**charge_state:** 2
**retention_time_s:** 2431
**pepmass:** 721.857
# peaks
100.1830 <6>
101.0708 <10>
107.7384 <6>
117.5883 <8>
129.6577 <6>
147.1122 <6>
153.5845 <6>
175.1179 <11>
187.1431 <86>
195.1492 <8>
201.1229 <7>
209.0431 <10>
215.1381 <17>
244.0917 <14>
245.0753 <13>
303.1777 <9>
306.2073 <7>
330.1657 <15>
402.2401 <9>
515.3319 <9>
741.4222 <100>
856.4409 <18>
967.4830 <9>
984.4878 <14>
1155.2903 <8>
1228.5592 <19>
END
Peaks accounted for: y1 +R (175.1179), y2 +Q (303.1777), y3 +V (402.2401), y4 +L (515.3319), y6 +PE (741.4222), y7 +D (856.4409), y10 +DEQ (1228.5592), b2 +TL (215.1381), b3 +D (330.1657), y8-NH3 (967.4830), a2 (187.1431), internal QD (244.0917), internal DE (245.0753), immonium Q (101.0708)
Matches:
- TLDEQDPELVQR, very high
Mods: none
Formula: C60H99N17O24
Bond coverage: 8 of 11
Source protein: HEAT repeat domain-containing protein (NITMOv2_2020, A0A0K2GCX6)
Protein positions: 232-243
Organism: Nitrospira moscoviensis
Measured neutral mass: 1441.699 Da

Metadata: Derived from Nitrospira moscoviensis. Sample conditions: run type: fraction series; strain: M-1; genome: NZ_CP011801.1; material: cells; medium: NOB mineral salts medium with nitrite; setting: membrane bioreactor, steady state; extract: soluble protein fraction, high pH reversed-phase fractionated; fraction: high pH fraction 1. The proteins had been digested by trypsin. MS/MS acquired on Q Exactive.